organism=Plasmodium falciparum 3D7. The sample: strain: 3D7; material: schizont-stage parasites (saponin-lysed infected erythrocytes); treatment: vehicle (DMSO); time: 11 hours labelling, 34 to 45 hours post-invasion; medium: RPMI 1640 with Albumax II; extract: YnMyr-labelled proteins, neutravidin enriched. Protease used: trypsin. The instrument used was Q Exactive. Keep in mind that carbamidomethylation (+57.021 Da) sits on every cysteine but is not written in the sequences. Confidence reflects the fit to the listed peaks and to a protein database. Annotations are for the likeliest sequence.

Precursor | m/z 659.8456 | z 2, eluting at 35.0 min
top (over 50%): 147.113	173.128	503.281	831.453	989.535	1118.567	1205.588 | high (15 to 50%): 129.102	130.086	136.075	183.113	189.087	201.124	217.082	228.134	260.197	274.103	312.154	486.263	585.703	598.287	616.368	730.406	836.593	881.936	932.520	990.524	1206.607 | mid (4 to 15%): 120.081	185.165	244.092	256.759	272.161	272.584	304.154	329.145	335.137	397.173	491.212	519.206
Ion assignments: y1 +K (147.113), y2 +I (260.197), y4 +NE (503.281), y5 +L (616.368), y6 +N (730.406), y7 +T (831.453), y8 +T (932.520), y9 +G (989.535), y10 +E (1118.567), y11 +S (1205.588), b2 +IS (201.124), y1-H2O (129.102), y1-NH3 (130.086), y4-NH3 (486.263), b2-H2O (183.113), b3-H2O (312.154), a2 (173.128), SE-CO internal (189.087), SE internal (217.082), NL internal (228.134), NE internal (244.092), SEG internal (274.103)
Sequence: ISEGTTNLNEIK - 99%
Chemical formula: C55H95N15O22; Monoisotopic mass: 1317.6776 Da; Precursor error: -0.7 ppm; Matched intensity: 77%; Bond coverage: 10 of 11; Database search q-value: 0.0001; Observed mass: 1317.677 Da; Residues the ladder does not order: N9-E10